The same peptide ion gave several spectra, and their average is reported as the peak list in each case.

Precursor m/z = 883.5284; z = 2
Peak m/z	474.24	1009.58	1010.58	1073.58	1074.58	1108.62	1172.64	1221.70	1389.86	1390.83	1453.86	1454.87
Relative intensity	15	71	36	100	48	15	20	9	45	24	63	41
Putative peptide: QALPALVPM[Oxidation]LLETLLK (0.90)
Modified residues: oxidation on M9
Molecular formula: C82H144N18O22S
Theoretical neutral mass: 1765.0423 Da
Explained intensity: 59%
Cleavages seen: 4 of 15
Residues the ladder does not order: Q1-L3, P4-L6, P8-E12, T13-K16
Labelled peaks:
- 474.24: y4
- 1073.58: y9
- 1172.64: y10
- 1453.86: y13
- 1074.58: y9 iso1
- 1454.87: y13 iso1

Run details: Sampled organism(s): Zea mays. Fragmentation type: HCD. Fragment tolerance: 0.5 m/z.